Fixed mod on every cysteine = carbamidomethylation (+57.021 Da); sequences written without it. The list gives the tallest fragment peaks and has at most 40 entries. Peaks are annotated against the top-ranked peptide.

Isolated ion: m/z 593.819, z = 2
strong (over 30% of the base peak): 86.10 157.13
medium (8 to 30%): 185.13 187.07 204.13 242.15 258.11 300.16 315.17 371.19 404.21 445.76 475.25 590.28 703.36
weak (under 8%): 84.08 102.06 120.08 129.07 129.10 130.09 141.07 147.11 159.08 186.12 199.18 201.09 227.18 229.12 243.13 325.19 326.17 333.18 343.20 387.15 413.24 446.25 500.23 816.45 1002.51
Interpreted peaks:
84.08	K-NH3 immonium
86.10	L/I immonium
102.06	E immonium
129.07	int AG
129.10	y_1-H2O
130.09	y_1-NH3
147.11	y_1
157.13	a_2
159.08	int GE-CO
185.13	b_2
186.12	y_2-H2O
187.07	int GE
199.18	int LL-CO
201.09	int AE
204.13	y_2
227.18	int LL
229.12	int LD
242.15	b_3
243.13	int EL
258.11	int AGE
300.16	int GEL
315.17	y_3-H2O
333.18	y_3
343.20	a_4
371.19	b_4
387.15	int DAAE
404.21	y_4
413.24	int GELL
475.25	y_5
590.28	y_6
703.36	y_7
816.45	y_8
1002.51	y_10
Best match: LAGELLDAAEGK (99%)
Modified residues: none; Formula: C51H87N13O19; Monoisotopic mass: 1185.6241 Da; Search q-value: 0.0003; Neutral mass: 1185.623 Da; Residues whose order the peaks leave open: L1-A2

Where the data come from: Cleavage enzyme: trypsin. Instrument: Q Exactive, HCD.